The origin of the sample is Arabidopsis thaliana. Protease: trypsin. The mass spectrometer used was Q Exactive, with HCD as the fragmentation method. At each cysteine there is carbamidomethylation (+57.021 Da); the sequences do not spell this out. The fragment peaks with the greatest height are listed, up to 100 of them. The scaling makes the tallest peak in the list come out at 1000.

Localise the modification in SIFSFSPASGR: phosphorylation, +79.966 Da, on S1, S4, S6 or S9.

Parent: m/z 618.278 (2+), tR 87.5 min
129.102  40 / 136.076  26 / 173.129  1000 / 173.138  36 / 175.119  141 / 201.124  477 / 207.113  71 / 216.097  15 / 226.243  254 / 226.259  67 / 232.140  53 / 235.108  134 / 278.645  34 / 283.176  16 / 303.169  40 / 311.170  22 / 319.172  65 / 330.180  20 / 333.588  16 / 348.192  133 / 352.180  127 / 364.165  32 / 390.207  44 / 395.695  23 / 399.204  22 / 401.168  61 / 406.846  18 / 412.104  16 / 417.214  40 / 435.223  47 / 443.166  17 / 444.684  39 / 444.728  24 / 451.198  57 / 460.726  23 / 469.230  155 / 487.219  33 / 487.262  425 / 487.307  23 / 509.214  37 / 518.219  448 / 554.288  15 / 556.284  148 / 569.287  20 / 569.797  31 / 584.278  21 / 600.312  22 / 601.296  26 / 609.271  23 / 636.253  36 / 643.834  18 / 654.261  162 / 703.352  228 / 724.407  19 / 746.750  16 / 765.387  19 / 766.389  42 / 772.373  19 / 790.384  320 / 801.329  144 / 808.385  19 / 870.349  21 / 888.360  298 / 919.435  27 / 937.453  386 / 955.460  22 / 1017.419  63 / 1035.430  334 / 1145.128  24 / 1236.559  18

Result: site S6, SIFSFS(ph)PASGR. Fits S6, not S4: y7^2 at 401.168, y6 at 654.261 and y7 at 801.329. S6 accounts for y3 at 319.172, y4 at 390.207 and y5 at 487.262, which S9 cannot do. Localization to S6 is in line with b2 at 201.124, y9^2 at 518.219 and y9 at 1035.430; localization to S1 is not.

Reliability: secure
Peaks accounted for:
| m/z | ion |
|---|---|
| 173.129 | a2 |
| 175.119 | y1 |
| 201.124 | b2 |
| 207.113 | internal-FS-28 |
| 216.097 | internal-ASG |
| 232.140 | y2 |
| 235.108 | internal-FS |
| 278.645 | y6-98^2 |
| 319.172 | y3 |
| 330.180 | b3-18 |
| 348.192 | b3 |
| 352.180 | y7-98^2 |
| 390.207 | y4 |
| 395.695 | y8-98^2 |
| 401.168 | y7^2 |
| 417.214 | b4-18 |
| 435.223 | b4 |
| 444.684 | y8^2 |
| 469.230 | y9-98^2 |
| 487.262 | y5 |
| 509.214 | y9-18^2 |
| 518.219 | y9^2 |
| 556.284 | y6-98 |
| 569.287 | precursor-98^2 |
| 609.271 | precursor-18^2 |
| 636.253 | y6-18 |
| 654.261 | y6 |
| 703.352 | y7-98 |
| 790.384 | y8-98 |
| 801.329 | y7 |
| 870.349 | y8-18 |
| 888.360 | y8 |
| 937.453 | y9-98 |
| 1017.419 | y9-18 |
| 1035.430 | y9 |